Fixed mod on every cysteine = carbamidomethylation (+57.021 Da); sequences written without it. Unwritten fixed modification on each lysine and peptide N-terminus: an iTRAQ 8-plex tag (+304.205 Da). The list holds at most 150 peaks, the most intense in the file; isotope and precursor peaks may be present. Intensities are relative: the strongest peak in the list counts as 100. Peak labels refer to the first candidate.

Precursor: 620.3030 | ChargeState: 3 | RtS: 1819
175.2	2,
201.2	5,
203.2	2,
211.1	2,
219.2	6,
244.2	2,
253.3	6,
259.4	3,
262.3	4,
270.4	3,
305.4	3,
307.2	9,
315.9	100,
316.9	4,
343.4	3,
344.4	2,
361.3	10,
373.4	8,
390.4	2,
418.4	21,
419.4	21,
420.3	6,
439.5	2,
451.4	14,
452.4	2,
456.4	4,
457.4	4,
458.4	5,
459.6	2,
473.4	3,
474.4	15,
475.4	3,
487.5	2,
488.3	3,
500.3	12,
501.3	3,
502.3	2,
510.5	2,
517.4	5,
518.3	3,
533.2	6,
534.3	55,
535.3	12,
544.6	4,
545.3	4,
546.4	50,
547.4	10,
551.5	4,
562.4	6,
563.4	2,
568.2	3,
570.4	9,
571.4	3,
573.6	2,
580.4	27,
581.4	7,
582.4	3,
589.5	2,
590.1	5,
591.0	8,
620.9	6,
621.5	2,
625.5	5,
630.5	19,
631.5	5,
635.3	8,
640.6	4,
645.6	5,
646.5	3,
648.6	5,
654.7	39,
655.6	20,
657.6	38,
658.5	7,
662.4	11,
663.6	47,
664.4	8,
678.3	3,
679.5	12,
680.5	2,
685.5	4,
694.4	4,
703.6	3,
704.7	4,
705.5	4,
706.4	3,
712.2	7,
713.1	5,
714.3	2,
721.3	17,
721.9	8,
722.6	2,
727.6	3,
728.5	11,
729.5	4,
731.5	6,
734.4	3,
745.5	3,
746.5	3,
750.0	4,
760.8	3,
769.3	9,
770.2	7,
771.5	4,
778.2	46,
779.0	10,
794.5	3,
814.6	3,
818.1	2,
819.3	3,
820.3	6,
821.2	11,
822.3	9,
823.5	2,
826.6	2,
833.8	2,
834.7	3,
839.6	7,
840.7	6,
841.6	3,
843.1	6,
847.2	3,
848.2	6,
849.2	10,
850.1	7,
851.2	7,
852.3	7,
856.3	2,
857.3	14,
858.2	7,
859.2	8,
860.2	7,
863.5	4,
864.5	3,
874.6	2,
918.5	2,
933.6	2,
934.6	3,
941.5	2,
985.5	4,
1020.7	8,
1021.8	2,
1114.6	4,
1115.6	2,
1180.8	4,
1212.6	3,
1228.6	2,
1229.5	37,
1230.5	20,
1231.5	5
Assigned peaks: 175.2 = y1, 262.3 = y2, 361.3 = y3, 517.4 = y4, 630.5 = y5, 315.9 = y5^2, 745.5 = y6, 874.6 = y7, 663.6 = y10^2, 721.3 = y11^2, 419.4 = b1, 534.3 = b2, 662.4 = b3, 985.5 = b5, 1114.6 = b6, 1229.5 = b7, 500.3 = y4-NH3, 728.5 = y6-NH3, 420.3 = b1 M+1, 501.3 = y4-NH3 M+1, 535.3 = b2 M+1, 631.5 = y5 M+1, 729.5 = y6-NH3 M+1, 1115.6 = b6 M+1, 1230.5 = b7 M+1
Top candidate: NDQCYEDIRVSR (firm, 98%)
PTMs: only the fixed ones
Molecular formula: C69[13C]7H123N24[15N]O27S
Calculated monoisotopic mass: 1857.8946 Da
Precursor mass error: -4.0 ppm
Explained intensity: 34%
Protein: Coronin-1B (Coro1b, O89046)
Residues: 22-33
Stretches of unproven order: C4-Y5

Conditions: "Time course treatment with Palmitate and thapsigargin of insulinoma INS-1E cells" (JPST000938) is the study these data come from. Sample from Rattus rattus. Experimental condition: material: INS-1E insulinoma cells; strain: INS-1E. Protein cleavage by trypsin. Instrument and fragmentation method: LTQ Orbitrap Velos, CID. The fragment scans are low resolution (about ±0.5 m/z).